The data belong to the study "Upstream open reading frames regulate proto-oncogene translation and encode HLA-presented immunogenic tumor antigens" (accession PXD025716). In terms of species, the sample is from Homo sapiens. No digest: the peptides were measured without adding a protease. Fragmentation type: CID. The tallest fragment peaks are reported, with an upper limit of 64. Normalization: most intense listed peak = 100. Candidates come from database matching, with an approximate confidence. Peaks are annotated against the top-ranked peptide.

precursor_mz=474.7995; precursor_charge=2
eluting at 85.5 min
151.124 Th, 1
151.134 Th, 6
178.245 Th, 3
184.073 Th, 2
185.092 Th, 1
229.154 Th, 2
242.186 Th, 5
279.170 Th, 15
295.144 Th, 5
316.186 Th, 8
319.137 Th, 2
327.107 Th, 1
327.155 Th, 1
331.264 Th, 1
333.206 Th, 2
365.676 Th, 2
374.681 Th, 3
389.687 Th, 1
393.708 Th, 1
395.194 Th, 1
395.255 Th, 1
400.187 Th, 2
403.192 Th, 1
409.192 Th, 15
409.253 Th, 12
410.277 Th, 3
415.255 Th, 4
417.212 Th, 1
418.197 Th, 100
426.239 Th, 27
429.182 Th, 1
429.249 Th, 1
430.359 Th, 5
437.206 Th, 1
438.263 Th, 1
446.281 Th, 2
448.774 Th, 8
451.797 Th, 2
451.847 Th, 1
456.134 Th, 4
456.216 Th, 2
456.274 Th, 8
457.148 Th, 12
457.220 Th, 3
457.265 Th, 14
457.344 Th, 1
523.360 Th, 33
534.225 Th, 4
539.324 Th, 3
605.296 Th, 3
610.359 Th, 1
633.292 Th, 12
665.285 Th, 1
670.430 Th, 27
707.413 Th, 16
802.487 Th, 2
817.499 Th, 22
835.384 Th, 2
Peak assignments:
279.170 → y2 +FL
426.239 → y3 +F
539.324 → y4 +I
610.359 → y5 +A
707.413 → y6 +P
242.186 → b2 +KL
410.277 → b4 +PA
523.360 → b5 +I
670.430 → b6 +F
817.499 → b7 +F
409.253 → b7++
429.249 → internal-PAIF
First choice: KLPAIFFL (confidence 50%) or KLPALFFL (confidence 50%)
Leucine and isoleucine cannot be told apart here.